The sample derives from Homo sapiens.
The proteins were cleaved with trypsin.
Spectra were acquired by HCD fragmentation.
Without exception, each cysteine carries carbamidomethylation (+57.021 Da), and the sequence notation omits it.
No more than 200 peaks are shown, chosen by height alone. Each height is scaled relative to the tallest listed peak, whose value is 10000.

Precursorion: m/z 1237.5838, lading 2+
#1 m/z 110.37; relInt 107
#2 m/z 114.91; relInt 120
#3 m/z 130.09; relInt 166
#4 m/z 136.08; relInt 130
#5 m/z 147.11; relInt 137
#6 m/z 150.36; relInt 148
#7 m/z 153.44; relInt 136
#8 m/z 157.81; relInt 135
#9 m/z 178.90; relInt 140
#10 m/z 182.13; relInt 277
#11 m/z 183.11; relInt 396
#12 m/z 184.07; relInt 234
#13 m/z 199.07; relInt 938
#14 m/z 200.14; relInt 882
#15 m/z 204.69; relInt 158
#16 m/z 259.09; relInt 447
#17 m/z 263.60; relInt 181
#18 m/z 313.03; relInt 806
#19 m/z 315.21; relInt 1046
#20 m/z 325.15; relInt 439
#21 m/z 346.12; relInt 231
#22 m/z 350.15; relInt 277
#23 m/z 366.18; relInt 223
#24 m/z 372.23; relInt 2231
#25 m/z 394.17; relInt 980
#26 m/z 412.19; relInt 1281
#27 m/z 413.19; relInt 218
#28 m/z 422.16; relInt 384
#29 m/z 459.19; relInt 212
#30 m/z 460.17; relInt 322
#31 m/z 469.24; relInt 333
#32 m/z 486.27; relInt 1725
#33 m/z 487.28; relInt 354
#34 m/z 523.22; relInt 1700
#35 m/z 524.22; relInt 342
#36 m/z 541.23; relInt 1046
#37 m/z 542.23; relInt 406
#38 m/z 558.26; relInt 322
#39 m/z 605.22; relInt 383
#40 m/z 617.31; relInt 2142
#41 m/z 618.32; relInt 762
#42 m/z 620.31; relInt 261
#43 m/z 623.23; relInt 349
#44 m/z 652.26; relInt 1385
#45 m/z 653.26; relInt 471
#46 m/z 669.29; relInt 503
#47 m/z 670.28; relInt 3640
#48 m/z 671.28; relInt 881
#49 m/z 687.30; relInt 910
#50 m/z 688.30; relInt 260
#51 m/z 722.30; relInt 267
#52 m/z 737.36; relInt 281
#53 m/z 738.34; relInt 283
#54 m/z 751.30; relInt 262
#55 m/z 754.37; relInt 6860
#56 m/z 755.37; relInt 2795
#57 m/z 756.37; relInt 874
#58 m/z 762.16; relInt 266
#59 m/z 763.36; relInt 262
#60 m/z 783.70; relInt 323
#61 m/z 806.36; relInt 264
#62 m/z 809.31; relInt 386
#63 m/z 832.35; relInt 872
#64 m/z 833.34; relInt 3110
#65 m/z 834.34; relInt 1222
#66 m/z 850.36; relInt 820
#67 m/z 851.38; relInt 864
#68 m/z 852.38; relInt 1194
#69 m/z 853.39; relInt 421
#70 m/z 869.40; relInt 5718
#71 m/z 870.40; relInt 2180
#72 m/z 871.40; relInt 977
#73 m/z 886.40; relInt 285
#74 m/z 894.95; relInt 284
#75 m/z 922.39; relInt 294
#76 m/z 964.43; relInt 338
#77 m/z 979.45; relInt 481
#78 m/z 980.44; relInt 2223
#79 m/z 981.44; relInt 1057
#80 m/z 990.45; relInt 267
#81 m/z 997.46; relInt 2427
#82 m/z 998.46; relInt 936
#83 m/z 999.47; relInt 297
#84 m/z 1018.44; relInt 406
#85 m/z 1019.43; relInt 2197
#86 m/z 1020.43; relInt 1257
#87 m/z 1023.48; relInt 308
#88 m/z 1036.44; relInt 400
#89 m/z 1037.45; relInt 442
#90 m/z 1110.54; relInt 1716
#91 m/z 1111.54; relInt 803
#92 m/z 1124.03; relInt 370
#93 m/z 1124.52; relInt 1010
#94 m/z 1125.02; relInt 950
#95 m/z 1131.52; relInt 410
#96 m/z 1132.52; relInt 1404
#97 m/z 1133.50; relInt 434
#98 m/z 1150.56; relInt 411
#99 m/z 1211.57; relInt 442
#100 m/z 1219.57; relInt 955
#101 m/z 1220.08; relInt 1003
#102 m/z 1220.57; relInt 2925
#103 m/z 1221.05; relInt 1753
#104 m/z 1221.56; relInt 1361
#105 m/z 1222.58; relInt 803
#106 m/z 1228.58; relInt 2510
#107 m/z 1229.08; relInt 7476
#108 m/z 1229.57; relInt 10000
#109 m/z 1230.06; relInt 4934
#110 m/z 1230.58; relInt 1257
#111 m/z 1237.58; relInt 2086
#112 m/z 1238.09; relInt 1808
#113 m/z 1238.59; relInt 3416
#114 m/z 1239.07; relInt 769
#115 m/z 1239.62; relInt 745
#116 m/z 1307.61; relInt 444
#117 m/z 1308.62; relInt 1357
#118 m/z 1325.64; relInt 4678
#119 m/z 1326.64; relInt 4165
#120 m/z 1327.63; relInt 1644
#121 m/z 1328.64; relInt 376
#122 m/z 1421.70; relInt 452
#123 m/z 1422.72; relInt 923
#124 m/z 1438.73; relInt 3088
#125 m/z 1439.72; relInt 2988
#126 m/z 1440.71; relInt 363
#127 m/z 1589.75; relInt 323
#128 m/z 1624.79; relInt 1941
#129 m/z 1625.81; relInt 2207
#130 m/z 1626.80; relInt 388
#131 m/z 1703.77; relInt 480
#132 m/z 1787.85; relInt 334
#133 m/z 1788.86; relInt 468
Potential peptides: {"QVGGSEEYWLSQIQN(+0.98)HMNGPAK": "99%"}
PTMs: deamidation on N15; Molecular formula: C107H160N30O36S; Theoretical neutral mass: 2473.1332 Da; Error: +8.0 ppm; Explained intensity: 70%; Organism: Homo sapiens; Neutral mass: 2473.153 Da
What each peak is:
130.09	y1-NH3+
136.08	imm Y
147.11	y1+
200.14	a2+
259.09	int EE
315.21	y3+
325.15	b4-NH3+
346.12	int SEE
350.15	int YW
372.23	y4+
412.19	b5-NH3+
413.19	b5-NH3+ isotope
422.16	int EEY
469.24	y5-NH3+
486.27	y5+
487.28	y5+ isotope
541.23	b6-NH3+
542.23	b6-NH3+ isotope
558.26	b6+
617.31	y6+
618.32	y6+ isotope
669.29	b7-H2O+
670.28	b7-NH3+
687.30	b7+
688.30	b7+ isotope
754.37	y7+
755.37	y7+ isotope
832.35	b8-H2O+
833.34	b8-NH3+
834.34	b8-NH3+ isotope
850.36	b8+
852.38	y8-NH3+
853.39	y8-NH3+ isotope
869.40	y8+
870.40	y8+ isotope
871.40	y8+ 2nd isotope
980.44	y9-NH3+
981.44	y9-NH3+ isotope
997.46	y9+
998.46	y9+ isotope
999.47	y9+ 2nd isotope
1018.44	b9-H2O+
1019.43	b9-NH3+
1020.43	b9-NH3+ isotope
1023.48	y17++
1036.44	b9+
1037.45	b9+ isotope
1110.54	y10+
1111.54	y10+ isotope
1124.03	y20++
1131.52	b10-H2O+
1228.58	prec-H2O++
1229.08	prec-NH3++
1229.57	prec-NH3++ isotope
1237.58	prec++
1238.09	prec++ isotope
1238.59	prec++ 2nd isotope
1307.61	y12-H2O+
1308.62	y12-NH3+
1325.64	y12+
1326.64	y12+ isotope
1327.63	y12+ 2nd isotope
1328.64	y12+ 3rd isotope
1421.70	y13-NH3+
1438.73	y13+
1624.79	y14+
1703.77	b15-NH3+
1787.85	y15+